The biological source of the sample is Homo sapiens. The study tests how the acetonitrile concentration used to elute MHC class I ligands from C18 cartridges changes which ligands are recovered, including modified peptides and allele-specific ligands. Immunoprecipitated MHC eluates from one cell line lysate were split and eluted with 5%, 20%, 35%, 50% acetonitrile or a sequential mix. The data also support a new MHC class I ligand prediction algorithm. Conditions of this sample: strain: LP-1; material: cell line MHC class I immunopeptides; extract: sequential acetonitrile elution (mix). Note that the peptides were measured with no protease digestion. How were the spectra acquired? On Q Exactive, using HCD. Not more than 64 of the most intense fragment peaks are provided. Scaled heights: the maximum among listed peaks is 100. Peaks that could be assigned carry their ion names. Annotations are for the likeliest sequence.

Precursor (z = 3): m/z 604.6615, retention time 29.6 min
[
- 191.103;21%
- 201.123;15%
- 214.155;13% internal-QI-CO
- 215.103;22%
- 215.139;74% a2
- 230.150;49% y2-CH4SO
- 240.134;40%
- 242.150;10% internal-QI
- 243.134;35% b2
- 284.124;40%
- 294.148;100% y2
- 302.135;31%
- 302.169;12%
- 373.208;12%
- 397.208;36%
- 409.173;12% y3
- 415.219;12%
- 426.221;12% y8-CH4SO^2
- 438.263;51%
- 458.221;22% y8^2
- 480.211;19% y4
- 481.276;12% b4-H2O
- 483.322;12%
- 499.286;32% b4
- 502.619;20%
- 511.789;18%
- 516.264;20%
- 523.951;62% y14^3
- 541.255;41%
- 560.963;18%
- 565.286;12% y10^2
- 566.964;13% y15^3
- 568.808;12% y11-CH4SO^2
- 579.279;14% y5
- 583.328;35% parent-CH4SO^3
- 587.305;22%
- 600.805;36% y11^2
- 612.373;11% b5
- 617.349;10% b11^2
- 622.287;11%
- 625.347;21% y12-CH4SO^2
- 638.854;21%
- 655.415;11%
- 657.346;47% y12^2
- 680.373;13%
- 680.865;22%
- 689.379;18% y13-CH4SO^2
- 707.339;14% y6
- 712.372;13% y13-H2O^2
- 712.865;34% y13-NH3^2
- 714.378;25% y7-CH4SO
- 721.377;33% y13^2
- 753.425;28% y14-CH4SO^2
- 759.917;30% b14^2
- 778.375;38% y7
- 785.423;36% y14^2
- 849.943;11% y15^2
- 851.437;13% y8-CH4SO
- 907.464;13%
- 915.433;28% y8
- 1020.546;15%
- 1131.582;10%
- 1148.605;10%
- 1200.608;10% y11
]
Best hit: LEKQIATLHAQVADM[Oxidation]K - 0.99
Modified residues: oxidation on M15
Elemental formula: C78H134N22O25S
Theoretical neutral mass: 1810.9611 Da
Protein: Myosin-9 (MYH9, P35579)
Position in protein: 1355-1370
Taxon: Homo sapiens
Observed mass: 1810.963 Da